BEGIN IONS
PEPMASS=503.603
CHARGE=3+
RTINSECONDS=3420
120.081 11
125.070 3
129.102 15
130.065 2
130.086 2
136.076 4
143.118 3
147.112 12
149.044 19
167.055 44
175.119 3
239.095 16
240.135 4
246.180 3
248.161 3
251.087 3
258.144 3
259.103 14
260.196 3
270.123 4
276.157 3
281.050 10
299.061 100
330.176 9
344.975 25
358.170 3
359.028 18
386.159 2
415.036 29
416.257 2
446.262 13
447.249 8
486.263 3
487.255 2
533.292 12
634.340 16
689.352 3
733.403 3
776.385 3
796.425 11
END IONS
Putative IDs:
1. EKGVFTNVTSPTTK (confidence 99%)
PTMs: none; Chemical formula: C66H109N17O23; Share of listed intensity explained: 21%; Cleavages seen: 7 of 13; Residues the ladder does not order: E1-K2, G3-N7, P11-T12
Fragment ions: 634.340: y(6), 129.102: y(1)-18, 446.262: y(4), 533.292: y(5), 147.112: y(1), 120.081: Imm-F, 240.135: b(2)-18, 258.144: b(2), 776.385: b(7), 248.161: y(2), 733.403: y(7), 130.086: y(1)-17

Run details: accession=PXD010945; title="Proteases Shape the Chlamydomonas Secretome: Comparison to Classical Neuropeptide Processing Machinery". The biological source of the sample is Chlamydomonas reinhardtii. The sample: material: soluble secretome of mating gametes; extract: SDS-PAGE gel slice, tryptic digest. Protein cleavage by trypsin. Acquisition was done on Orbitrap Fusion.